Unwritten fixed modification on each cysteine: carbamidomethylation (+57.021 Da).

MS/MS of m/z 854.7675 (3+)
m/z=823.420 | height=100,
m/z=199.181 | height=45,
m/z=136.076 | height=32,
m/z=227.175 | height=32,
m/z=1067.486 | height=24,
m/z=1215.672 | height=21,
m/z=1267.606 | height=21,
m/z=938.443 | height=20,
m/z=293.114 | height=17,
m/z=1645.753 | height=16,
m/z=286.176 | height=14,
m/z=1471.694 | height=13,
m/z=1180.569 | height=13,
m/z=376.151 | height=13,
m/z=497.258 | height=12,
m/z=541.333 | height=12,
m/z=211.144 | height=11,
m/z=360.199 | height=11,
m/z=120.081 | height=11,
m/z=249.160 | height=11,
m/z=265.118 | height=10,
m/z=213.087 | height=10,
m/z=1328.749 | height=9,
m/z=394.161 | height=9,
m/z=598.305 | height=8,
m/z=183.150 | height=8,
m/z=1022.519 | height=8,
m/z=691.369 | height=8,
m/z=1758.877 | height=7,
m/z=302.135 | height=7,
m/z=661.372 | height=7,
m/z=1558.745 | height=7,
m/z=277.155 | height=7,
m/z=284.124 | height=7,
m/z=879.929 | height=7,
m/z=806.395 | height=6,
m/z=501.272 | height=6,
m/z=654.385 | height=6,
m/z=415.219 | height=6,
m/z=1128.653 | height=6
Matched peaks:
m/z 360.199: y3
m/z 497.258: y4
m/z 598.305: y5
m/z 823.420: y7
m/z 938.443: y8
m/z 1067.486: y9
m/z 1180.569: y10
m/z 1267.606: y11
m/z 1471.694: y13
m/z 1645.753: y15
m/z 879.929: y16^2+
m/z 1022.519: y19^2+
m/z 227.175: b2
m/z 691.369: b6
m/z 806.395: y7-NH3
m/z 501.272: b4-H2O
m/z 199.181: a2
m/z 213.087: internal-DP
m/z 249.160: internal-LY-CO
m/z 265.118: internal-YE-CO
m/z 277.155: internal-LY
m/z 284.124: internal-ETA-H2O
m/z 286.176: internal-TAL
m/z 293.114: internal-YE
m/z 302.135: internal-ETA
m/z 376.151: internal-YET-H2O
m/z 394.161: internal-YET
m/z 415.219: internal-ETAL
m/z 120.081: immonium F
m/z 136.076: immonium Y
Proposed sequence: LLYETALLSSGFSLEDPQTHANR - 0.99
Mods: none; Monoisotopic mass: 2561.2762 Da; Share of listed intensity explained: 84%; Source protein: Heat shock protein HSP 90-alpha (HSP90AA1, P07900); Residues: 665-687; Observed mass: 2561.281 Da; Order not shown by the fragments: Y3-E4, T5-A6, G11-F12, P17-Q18, A21-R23

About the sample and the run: Sampled organism(s): Homo sapiens. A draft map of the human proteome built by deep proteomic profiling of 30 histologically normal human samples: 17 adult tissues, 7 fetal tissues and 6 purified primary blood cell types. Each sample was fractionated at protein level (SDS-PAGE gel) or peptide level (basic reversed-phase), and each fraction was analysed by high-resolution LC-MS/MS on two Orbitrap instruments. Experimental condition: clinical group: histologically normal; time: adult; material: monocytes; extract: basic reversed-phase peptide fractionation; method: basic reversed-phase fractionation, LTQ Orbitrap Elite; fraction: 05. Tandem mass spectra were obtained by HCD.